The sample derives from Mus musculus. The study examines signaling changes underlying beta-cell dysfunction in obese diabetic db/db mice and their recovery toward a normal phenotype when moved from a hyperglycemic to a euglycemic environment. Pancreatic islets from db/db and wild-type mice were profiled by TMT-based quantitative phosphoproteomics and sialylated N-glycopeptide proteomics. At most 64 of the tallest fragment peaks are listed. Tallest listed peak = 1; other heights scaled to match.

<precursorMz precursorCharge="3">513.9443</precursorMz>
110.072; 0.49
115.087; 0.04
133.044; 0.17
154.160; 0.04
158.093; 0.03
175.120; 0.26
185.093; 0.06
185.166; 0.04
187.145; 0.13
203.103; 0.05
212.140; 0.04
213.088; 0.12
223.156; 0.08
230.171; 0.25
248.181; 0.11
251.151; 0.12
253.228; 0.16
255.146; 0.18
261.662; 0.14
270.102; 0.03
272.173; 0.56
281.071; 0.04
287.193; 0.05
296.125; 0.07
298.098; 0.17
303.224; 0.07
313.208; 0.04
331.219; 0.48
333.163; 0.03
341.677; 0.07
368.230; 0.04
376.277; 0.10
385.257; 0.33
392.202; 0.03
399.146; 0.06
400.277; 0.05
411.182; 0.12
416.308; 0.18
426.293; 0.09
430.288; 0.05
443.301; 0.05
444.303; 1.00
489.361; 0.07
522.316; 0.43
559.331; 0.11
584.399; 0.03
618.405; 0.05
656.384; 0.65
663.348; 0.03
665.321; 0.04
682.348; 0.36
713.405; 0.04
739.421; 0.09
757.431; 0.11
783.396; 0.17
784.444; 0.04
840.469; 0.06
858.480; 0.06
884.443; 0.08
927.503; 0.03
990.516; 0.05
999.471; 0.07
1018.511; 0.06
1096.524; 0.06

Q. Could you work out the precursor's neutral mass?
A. 1538.811 Da, the result of (m/z minus 1.00728) times 3.

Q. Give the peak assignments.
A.
175.120,y1+ +R
272.173,y2+ +P
385.257,y3+ +L
522.316,y4+ +H
261.662,y4++
682.348,y5+ +C[Carbamidomethyl]
341.677,y5++
783.396,y6+ +T
392.202,y6++
884.443,y7+ +T
999.471,y8+ +N[Deamidated]
1096.524,y9+ +P
331.219,b1+ +[TMT6plex]-T
444.303,b2+ +I
656.384,b4+ +PN[Deamidated]
757.431,b5+ +T
858.480,b6+ +T
1018.511,b7+ +C[Carbamidomethyl]
158.093,y1-NH3+
255.146,y2-NH3+
368.230,y3-NH3+
665.321,y5-NH3+
333.163,y5-NH3++
426.293,b2-H2O+
739.421,b5-H2O+
840.469,b6-H2O+
303.224,a1+
416.308,a2+
990.516,a7+
185.093,int(PN[Deamidated]-CO)
203.103,int(TT)
213.088,int(PN[Deamidated])
223.156,int(HL-CO)
251.151,int(HL)
270.102,int(C[Carbamidomethyl]H-CO)
298.098,int(C[Carbamidomethyl]H)
399.146,int(TC[Carbamidomethyl]H)
411.182,int(C[Carbamidomethyl]HL)
110.072,H immonium
133.044,C(cam) immonium
230.171,intact tag

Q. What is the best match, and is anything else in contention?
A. [TMT6plex]-TIPN[Deamidated]TTC[Carbamidomethyl]HLPR
How sure: 99%

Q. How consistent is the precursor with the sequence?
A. Using the theoretical m/z of 513.9432, one obtains an error of +2.1 ppm.

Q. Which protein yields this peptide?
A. Sodium/mannose cotransporter SLC5A10 (Slc5a10, Q5SWY8), residues 236 to 246.